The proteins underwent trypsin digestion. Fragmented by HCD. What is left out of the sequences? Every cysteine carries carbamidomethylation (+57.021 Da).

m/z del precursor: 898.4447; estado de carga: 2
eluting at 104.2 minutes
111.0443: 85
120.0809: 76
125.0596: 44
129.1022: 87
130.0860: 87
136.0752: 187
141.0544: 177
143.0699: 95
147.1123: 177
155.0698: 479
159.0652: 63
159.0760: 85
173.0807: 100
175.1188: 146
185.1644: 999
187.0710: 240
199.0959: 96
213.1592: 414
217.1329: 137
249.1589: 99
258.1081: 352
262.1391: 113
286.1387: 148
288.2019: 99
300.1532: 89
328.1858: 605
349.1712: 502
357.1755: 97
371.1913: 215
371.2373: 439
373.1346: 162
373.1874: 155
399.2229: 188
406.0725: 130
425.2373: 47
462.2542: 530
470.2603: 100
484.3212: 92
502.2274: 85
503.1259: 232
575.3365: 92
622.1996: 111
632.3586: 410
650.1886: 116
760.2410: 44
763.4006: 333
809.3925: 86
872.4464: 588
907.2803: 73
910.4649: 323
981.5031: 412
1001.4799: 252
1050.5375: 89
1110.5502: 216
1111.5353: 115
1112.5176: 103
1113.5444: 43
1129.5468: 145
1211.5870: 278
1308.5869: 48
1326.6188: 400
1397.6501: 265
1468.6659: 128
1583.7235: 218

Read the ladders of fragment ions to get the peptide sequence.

Precursor at m/z 898.4447 and 2+, hence neutral mass 1794.875 Da.

y ions, from the C-terminus, starting at water plus a proton (19.018):
y1 147.1123: +128.0945 = K
y2 262.1391: +115.0268 = D
y3 349.1712: +87.0321 = S
y4 462.2542: +113.0830 = L/I
y5 575.3365: +113.0823 = L/I
y6 632.3586: +57.0221 = G
y7 763.4006: +131.0420 = M
y8 910.4649: +147.0643 = F
y9 981.5031: +71.0382 = A
y10 1110.5502: +129.0471 = E
y11 1211.5870: +101.0368 = T
y12 1326.6188: +115.0318 = D
y13 1397.6501: +71.0313 = A
y 1583.7235: +186.0734 = possibly W, or A + D, or E + G
From the last y ion to the intact peptide (MH+): 212.16 = possibly L/I + V

b fragments, read from the N-terminus, starting with one proton (1.007):
b2 213.1592: +212.1519 = possibly L/I + V
b3 328.1858: +115.0266 = D
b4 399.2229: +71.0371 = A
b5 470.2603: +71.0374 = A

From these steps alone: <212.1519>DAADTEAFMGLLSDK. Leu and Ile weigh the same, so both are written L.

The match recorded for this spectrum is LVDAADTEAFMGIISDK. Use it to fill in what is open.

The gap of 212.1519 is LV, calculated 212.152.
Calculated mass 1794.871 Da; observed 1794.875 Da.

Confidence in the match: secure, 99%
What each peak is:
120.08: imm. F
129.10: y1-18
130.09: y1-17
147.11: y1
159.08: DA-28 internal
185.16: a2
187.07: DA internal
213.16: b2
258.11: DAA internal
262.14: y2
286.14: VDA internal
328.19: b3
349.17: y3
357.18: VDAA internal
373.13: DAAD internal
399.22: b4
462.25: y4
470.26: b5
575.34: y5
632.36: y6
763.40: y7
910.46: y8
981.50: y9
1110.55: y10
1211.59: y11
1326.62: y12
1397.65: y13
1583.72: y15